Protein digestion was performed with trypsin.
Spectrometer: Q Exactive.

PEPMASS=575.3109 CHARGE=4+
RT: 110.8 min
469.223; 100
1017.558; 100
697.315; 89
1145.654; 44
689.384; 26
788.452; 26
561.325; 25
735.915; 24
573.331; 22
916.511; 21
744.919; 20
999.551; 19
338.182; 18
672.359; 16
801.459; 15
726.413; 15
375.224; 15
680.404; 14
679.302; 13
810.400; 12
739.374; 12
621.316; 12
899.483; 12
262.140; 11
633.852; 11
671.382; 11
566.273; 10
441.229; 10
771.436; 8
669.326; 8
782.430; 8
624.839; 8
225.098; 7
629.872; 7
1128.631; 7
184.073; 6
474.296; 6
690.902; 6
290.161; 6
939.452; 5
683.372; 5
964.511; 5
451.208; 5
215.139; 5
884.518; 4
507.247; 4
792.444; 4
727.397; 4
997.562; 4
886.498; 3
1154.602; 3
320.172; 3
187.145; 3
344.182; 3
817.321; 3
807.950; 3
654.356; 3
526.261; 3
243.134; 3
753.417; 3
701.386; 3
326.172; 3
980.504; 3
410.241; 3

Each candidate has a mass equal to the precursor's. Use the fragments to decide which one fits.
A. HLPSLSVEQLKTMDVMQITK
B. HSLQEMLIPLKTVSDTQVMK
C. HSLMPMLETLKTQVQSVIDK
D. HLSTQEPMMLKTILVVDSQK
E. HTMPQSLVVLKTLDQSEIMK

(C)
b and y ions matched to peaks: 2 for A, 3 for B, 21 for C, 5 for D and 2 for E.

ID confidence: very strong
Explained peaks:
187.145,TL-28 internal
215.139,TL internal
225.098,b2
243.134,LE internal
262.140,y2
320.172,b3-18
326.172,LET-18 internal
338.182,b3
344.182,LET internal
375.224,y3
441.229,a4
451.208,b4-18
469.223,b4
474.296,y4
561.325,y5
566.273,b5
573.331,y10^2+
629.872,y11^2+
654.356,y17^3+
669.326,a6
672.359,y6-17
679.302,b6-18
689.384,y6
697.315,b6
735.915,y13-18^2+
744.919,y13^2+
788.452,y7
801.459,y14^2+
810.400,b7
899.483,y8-17
916.511,y8
939.452,b8
999.551,y9-18
1017.558,y9
1128.631,y10-17
1145.654,y10